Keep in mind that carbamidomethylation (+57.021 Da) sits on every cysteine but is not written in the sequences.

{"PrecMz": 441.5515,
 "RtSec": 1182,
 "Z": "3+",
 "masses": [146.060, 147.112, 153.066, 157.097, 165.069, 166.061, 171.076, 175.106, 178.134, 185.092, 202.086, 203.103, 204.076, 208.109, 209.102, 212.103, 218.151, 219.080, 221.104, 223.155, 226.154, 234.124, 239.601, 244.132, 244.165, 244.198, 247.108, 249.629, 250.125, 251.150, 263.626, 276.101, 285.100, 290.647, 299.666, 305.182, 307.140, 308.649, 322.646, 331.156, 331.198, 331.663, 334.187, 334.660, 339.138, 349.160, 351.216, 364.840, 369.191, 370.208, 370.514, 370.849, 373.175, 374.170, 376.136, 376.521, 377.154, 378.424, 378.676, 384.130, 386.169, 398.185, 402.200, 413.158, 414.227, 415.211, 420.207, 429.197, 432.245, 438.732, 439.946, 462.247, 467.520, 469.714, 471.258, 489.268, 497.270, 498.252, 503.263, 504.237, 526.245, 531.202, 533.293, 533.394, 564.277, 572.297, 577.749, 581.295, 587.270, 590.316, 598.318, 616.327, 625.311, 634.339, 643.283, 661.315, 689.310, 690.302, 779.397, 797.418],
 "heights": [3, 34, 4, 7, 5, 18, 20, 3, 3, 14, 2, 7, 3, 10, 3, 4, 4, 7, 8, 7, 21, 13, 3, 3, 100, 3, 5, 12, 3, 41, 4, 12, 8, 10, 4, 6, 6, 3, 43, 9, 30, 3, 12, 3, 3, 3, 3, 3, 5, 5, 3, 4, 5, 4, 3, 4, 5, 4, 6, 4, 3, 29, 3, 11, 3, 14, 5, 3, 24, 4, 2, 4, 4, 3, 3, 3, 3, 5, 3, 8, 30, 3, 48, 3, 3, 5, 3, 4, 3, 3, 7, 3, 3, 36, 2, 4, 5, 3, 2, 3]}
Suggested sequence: IHM[+15.9949]QYTTTSPK (confidence 99%)
Molecular formula: C57H91N15O19S
Calculated mass: 1321.6336 Da
Matched intensity: 56%
Cleavages seen: 9 of 10
Protein match: Ferredoxin--NADP reductase 2 (Rmet_2452, Q1LKJ7)
Residues: 344-354
Organism: Cupriavidus metallidurans
Neutral mass: 1321.633 Da
Interpreted peaks: y2 = 244.165 | y5 = 533.293 | b2 = 251.150 | y6 = 634.339 | y1 = 147.112 | y3 = 331.198 | b4 = 526.245 | b3 = 398.185 | y4 = 432.245 | y2-18 = 226.154 | int(SP) = 185.092 | b3-64 = 334.187 | int(M[+15.9949]Q) = 276.101 | int(HM[+15.9949]Q) = 413.158 | int(HM[+15.9949]) = 285.100 | y3-18(2+) = 157.097 | a2 = 223.155 | int(TT) = 203.103 | b5 = 689.310 | a4 = 498.252 | a5 = 661.315 | b4(2+) = 263.626 | b4-64 = 462.247 | int(TT-28) = 175.106 | y6-18 = 616.327 | b5-64 = 625.311 | y7-18 = 779.397

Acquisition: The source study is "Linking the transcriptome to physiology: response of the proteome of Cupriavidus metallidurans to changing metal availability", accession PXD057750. The biological material was derived from Cupriavidus metallidurans CH34. Experimental condition: medium: Tris-buffered mineral salt medium with sodium gluconate. Proteolytic enzyme: trypsin. Setup: Orbitrap Exploris 480, HCD.